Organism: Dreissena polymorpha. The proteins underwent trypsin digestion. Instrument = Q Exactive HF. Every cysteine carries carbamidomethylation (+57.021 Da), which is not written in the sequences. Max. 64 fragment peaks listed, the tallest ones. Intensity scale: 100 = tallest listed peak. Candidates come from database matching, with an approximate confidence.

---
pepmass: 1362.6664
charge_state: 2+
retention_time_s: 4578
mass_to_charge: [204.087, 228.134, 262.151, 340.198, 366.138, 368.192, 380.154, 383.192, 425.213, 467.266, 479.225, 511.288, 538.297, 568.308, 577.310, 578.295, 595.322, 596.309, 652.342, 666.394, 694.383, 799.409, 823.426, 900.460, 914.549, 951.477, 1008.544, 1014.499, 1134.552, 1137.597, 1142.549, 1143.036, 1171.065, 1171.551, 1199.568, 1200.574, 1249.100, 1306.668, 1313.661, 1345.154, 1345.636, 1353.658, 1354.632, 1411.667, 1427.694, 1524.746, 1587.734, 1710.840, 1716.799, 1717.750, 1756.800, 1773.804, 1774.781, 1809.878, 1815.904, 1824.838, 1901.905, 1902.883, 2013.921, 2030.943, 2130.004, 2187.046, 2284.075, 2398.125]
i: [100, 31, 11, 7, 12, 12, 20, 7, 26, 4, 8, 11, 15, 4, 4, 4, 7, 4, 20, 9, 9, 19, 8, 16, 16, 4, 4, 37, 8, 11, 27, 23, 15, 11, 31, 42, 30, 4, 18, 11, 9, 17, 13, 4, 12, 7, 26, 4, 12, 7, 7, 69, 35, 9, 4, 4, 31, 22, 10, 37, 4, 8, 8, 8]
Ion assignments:
228.134	b2
262.151	y2
383.192	int. PGVE
425.213	y3
511.288	int. PGVEK
538.297	b6
568.308	int. PGVEKG
577.310	b7-H2O
578.295	b7-NH3
595.322	b7
652.342	y5
666.394	a8
694.383	b8
799.409	y6
823.426	b9
900.460	y7
1008.544	b11
1014.499	y8
1137.597	b12
1142.549	y19(2+)
1171.065	y20(2+)
1199.568	y21(2+)
1200.574	y9
1249.100	y22(2+)
1313.661	y10
1353.658	prec-H2O(2+)
1411.667	b14
1427.694	y11
1524.746	b15
1587.734	y12
1710.840	b16
1716.799	y13
1756.800	y14-NH3
1773.804	y14
1901.905	y15
2013.921	y16-NH3
2030.943	y16
2130.004	y17
2187.046	b20
2284.075	y19
2398.125	y21
Possible sequences:
* VQVGGPGVEKGECNLWNTFNIYSR	0.99
Molecular formula: C120H182N34O37S
Share of listed intensity explained: 66%
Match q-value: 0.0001
Organism: Dreissena polymorpha
Stretches of unproven order: V1-Q2, S23-R24